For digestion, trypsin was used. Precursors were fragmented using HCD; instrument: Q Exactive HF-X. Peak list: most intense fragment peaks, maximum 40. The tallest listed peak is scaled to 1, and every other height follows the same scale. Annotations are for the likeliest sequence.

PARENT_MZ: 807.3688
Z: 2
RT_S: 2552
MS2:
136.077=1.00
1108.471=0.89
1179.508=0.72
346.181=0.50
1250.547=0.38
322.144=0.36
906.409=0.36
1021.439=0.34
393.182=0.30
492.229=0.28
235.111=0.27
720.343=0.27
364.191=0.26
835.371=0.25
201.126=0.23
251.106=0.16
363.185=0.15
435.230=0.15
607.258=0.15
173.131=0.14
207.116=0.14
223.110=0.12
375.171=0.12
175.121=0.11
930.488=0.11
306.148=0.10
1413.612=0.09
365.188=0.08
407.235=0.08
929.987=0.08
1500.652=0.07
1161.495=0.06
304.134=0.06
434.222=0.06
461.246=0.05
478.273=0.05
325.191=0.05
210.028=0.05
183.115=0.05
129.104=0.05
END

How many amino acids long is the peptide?
The peptide is 15 residues long.

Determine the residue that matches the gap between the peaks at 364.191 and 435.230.
Peak-to-peak difference 71.039; matches alanine (A), residue mass 71.037.

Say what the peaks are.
{"Y immonium": 136.077, "a2": 173.131, "y1": 175.121, "b2-H2O": 183.115, "b2": 201.126, "int. YA-CO": 207.116, "int. SY-CO": 223.110, "int. YA": 235.111, "int. SY": 251.106, "int. SYA-H2O": 304.134, "int. YAA": 306.148, "int. SYA": 322.144, "b3-H2O": 346.181, "y3": 363.185, "b3": 364.191, "int. SYAA": 393.182, "a4": 407.235, "b4": 435.230, "y4": 492.229, "y5": 607.258, "y6": 720.343, "y7": 835.371, "y8": 906.409, "y9": 1021.439, "y10": 1108.471, "y11-H2O": 1161.495, "y11": 1179.508, "y12": 1250.547, "y13": 1413.612, "y14": 1500.652}

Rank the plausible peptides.
ISYAASDADLDEGMR 99%

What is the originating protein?
Aminotransferase (KII88_00870, A0AB35FWW1, Leuconostoc gelidum), residues 366 to 380 (shared; other genes: 2).